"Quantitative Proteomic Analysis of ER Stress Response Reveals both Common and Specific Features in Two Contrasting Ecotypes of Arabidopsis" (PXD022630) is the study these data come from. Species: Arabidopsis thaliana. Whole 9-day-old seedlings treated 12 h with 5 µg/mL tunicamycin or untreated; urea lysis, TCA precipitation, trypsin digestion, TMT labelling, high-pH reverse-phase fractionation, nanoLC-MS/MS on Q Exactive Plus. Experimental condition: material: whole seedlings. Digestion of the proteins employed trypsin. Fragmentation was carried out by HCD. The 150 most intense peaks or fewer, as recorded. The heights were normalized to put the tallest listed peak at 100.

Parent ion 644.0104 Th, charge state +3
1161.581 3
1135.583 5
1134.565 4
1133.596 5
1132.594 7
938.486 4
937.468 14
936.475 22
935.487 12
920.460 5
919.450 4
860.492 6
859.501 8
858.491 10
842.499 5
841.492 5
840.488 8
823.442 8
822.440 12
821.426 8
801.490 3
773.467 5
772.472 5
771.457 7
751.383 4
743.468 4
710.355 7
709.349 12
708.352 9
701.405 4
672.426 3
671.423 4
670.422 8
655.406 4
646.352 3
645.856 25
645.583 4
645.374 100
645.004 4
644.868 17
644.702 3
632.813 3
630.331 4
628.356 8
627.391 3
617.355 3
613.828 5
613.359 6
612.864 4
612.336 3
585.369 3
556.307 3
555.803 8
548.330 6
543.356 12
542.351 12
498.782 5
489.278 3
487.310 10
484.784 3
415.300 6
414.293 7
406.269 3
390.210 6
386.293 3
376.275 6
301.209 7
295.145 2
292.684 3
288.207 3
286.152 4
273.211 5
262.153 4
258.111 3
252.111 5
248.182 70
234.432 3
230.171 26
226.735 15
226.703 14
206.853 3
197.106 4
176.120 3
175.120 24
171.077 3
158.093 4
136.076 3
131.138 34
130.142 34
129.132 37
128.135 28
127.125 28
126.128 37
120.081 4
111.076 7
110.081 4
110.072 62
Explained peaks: y1 +R at 175.120 | y2 +S at 262.153 | y6 at 708.352 | y7 +L at 821.426 | y8 +N at 935.487 | b1 +[+229.1629]-A at 301.209 | b2 +L at 414.293 | b3 +Q at 542.351 | b6 +AGT at 771.457 | b7 +S at 858.491 | y1-NH3 at 158.093 | b7-H2O at 840.488 | b8-H2O++ at 489.278 | a1 at 273.211 | a2 at 386.293 | a6 at 743.468 | Imm-H at 110.072 | Imm-F at 120.081 | tag ion at 230.171 | reporter at 126.128 | reporter at 127.125 | reporter at 128.135 | reporter at 129.132 | reporter at 130.142 | reporter at 131.138 | Imm-H isotope at 111.076 | y1 isotope at 176.120 | b6 isotope at 772.472 | b6 2nd isotope at 773.467 | b7-H2O isotope at 841.492 | b7-H2O 2nd isotope at 842.499 | b7 isotope at 859.501 | b7 2nd isotope at 860.492
Candidate sequences:
1) [+229.1629]-ALQAGTSHNLGQNFSR	very likely, 90%
PTMs: a TMT 6/10/11-plex tag on the N-terminus | Monoisotopic mass: 1929.0020 Da | Error: +3.8 ppm | Share of listed intensity explained: 46% | Cleavages seen: 10 of 15 | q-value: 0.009 | Observed mass: 1929.009 Da